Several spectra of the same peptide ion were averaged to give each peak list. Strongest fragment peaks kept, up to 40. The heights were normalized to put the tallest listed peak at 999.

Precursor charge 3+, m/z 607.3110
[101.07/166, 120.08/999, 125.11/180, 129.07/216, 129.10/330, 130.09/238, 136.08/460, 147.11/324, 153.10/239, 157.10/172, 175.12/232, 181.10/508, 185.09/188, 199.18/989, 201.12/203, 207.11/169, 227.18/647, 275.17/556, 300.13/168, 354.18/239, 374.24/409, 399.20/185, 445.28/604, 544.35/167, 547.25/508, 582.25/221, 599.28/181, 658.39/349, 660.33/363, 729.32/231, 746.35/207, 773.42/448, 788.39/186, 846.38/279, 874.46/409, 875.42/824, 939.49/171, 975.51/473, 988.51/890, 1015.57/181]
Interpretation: AGGNVEAFVTTDNVAVGAK, probability 99%
PTMs: none
Calculated mass: 1818.9112 Da
Bonds covered: 14 of 18
Protein's organism: Escherichia coli
Labelled peaks: 101.07 a2, 120.08 imm F, 129.07 b2, 129.10 y1-H2O, 130.09 y1-NH3, 147.11 y1, 157.10 VG internal, 201.12 y2-NH3, 275.17 y3, 300.13 b4, 374.24 y4, 399.20 b5, 445.28 y5, 544.35 y6, 582.25 b7-NH3, 599.28 b7, 658.39 y7, 729.32 b8-NH3, 746.35 b8, 773.42 y8, 874.46 y9, 975.51 y10

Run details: The sample was obtained from Escherichia coli. The fragmentation method was HCD.